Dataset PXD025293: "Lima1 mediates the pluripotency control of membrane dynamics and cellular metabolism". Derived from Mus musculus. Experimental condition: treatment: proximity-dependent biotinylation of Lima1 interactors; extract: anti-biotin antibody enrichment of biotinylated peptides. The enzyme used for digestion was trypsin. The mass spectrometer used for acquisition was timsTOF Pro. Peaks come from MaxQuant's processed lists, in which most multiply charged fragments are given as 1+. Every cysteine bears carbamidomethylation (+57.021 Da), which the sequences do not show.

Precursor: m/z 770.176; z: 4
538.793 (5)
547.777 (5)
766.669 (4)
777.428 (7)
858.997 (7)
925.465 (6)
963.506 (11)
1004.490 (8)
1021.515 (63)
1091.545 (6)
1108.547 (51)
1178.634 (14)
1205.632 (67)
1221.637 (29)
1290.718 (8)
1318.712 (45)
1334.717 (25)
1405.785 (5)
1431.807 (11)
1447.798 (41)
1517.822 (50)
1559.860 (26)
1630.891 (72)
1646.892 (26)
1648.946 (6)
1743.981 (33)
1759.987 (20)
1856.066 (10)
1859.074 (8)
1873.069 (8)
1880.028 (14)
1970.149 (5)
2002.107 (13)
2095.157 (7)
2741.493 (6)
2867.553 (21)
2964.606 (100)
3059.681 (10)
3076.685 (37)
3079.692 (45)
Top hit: IPQVTTHWLEILQALLLSPNQELQHR
Confidence: very high
Modifications: none; Molecular formula: C140H225N39O39; Theoretical neutral mass: 3076.6822 Da; Matched intensity: 76%; Bonds covered: 14 of 25; Protein: Protein unc-45 homolog A (Unc45a, Q99KD5); Position in protein: 856-881; Stretches of unproven order: Q3-H7, P19-R26
Assignments:
538.793 (5) (b9²⁺)
547.777 (5) (?)
766.669 (4) (?)
777.428 (7) (b7)
858.997 (7) (?)
925.465 (6) (?)
963.506 (11) (b8)
1004.490 (8) (y8-NH3)
1021.515 (63) (y8)
1091.545 (6) (?)
1108.547 (51) (y9)
1178.634 (14) (?)
1205.632 (67) (b10)
1221.637 (29) (y10)
1290.718 (8) (a11)
1318.712 (45) (b11)
1334.717 (25) (y11)
1405.785 (5) (?)
1431.807 (11) (b12)
1447.798 (41) (y12)
1517.822 (50) (?)
1559.860 (26) (b13)
1630.891 (72) (b14)
1646.892 (26) (y14)
1648.946 (6) (?)
1743.981 (33) (b15)
1759.987 (20) (y15)
1856.066 (10) (y16-NH3)
1859.074 (8) (?)
1873.069 (8) (y16)
1880.028 (14) (?)
1970.149 (5) (b17)
2002.107 (13) (y17)
2095.157 (7) (?)
2741.493 (6) (?)
2867.553 (21) (y24)
2964.606 (100) (y25)
3059.681 (10) (?)
3076.685 (37) (?)
3079.692 (45) (?)